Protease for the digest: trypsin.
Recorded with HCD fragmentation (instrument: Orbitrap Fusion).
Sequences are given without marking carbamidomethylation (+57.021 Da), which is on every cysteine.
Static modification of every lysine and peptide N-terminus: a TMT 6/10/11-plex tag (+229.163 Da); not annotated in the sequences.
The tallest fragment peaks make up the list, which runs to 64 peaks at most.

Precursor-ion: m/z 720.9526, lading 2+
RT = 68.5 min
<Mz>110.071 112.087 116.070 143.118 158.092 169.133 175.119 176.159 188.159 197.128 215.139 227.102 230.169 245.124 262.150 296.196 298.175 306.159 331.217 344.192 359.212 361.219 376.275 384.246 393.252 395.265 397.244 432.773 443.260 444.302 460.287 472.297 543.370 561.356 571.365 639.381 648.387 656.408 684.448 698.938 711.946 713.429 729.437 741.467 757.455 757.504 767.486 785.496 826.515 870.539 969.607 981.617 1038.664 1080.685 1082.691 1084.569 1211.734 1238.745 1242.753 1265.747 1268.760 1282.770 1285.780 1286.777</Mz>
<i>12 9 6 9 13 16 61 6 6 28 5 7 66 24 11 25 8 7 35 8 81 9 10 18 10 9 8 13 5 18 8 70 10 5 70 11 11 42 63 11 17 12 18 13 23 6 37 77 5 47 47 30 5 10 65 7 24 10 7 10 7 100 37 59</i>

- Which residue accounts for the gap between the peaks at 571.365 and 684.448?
  Observed difference: 113.083. Matching residue: leucine or isoleucine (L/I). Residue mass: 113.084.

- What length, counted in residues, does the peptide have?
  The peptide has 11 residues.

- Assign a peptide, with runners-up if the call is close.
  ELVLTPVVVSR (firm)

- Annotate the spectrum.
  m/z 112.09: Imm-R-NH3
m/z 158.09: y1-NH3
m/z 169.13: int. PV-CO
m/z 175.12: y1
m/z 197.13: int. PV
m/z 215.14: int. LT
m/z 230.17: whole tag
m/z 245.12: y2-NH3
m/z 262.15: y2
m/z 296.20: int. PVV
m/z 298.18: int. TPV
m/z 331.22: a1
m/z 344.19: y3-NH3
m/z 359.21: b1
m/z 361.22: y3
m/z 395.27: int. PVVV
m/z 397.24: int. TPVV
m/z 443.26: y4-NH3
m/z 444.30: a2
m/z 460.29: y4
m/z 472.30: b2
m/z 543.37: a3
m/z 571.37: b3
m/z 639.38: y6-NH3
m/z 656.41: y6
m/z 684.45: b4
m/z 711.95: prec-H2O^2
m/z 757.46: y7
m/z 757.50: a5
m/z 767.49: b5-H2O
m/z 785.50: b5
m/z 870.54: y8
m/z 969.61: y9
m/z 981.62: b7
m/z 1080.69: b8
m/z 1082.69: y10

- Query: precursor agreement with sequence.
  By calculation the m/z is 720.9530, which means an error of -0.6 ppm.

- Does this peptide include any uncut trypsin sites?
  No missed sites.

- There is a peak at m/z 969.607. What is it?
  For m/z 969.607, the assignment is y9: the last 9 residues (VLTPVVVSR), charge 1+.

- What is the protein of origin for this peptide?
  Actin-related protein 2/3 complex subunit 4 (Arpc4, Q9VMH2), residues 45 to 55.